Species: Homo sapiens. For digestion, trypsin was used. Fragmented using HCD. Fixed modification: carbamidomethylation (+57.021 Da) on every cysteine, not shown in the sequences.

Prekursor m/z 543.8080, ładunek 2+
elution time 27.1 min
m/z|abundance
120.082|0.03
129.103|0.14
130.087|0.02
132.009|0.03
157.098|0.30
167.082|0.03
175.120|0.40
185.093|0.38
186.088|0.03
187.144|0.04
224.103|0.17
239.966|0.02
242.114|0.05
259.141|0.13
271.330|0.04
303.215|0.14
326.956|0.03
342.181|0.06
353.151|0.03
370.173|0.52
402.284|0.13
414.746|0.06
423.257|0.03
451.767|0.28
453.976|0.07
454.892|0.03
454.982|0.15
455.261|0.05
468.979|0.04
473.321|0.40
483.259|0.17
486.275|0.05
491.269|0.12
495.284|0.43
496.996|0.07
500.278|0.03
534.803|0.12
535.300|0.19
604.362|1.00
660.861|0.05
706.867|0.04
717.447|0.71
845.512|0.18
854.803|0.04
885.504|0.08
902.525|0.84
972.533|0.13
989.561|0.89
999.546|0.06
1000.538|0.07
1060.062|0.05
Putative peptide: PSGQIMAVKR
Probability correct: 99%
Modified residues: none | Elemental formula: C46H83N15O13S | Monoisotopic mass: 1085.6015 Da | Observed mass: 1085.601 Da | Order taken from the database: none
Marked peaks:
mz,ion
157.098,a2
167.082,b2-H2O
175.120,y1
185.093,b2
186.088,internal GQ
224.103,b3-H2O
242.114,b3
303.215,y2
342.181,a4
370.173,b4
402.284,y3
414.746,y7-NH3++
423.257,y7++
451.767,y8++
455.261,a5
473.321,y4
483.259,b5
486.275,y9-H2O++
495.284,y9++
534.803,precursor-H2O++
535.300,precursor-NH3++
604.362,y5
717.447,y6
845.512,y7
885.504,y8-NH3
902.525,y8
972.533,y9-NH3
989.561,y9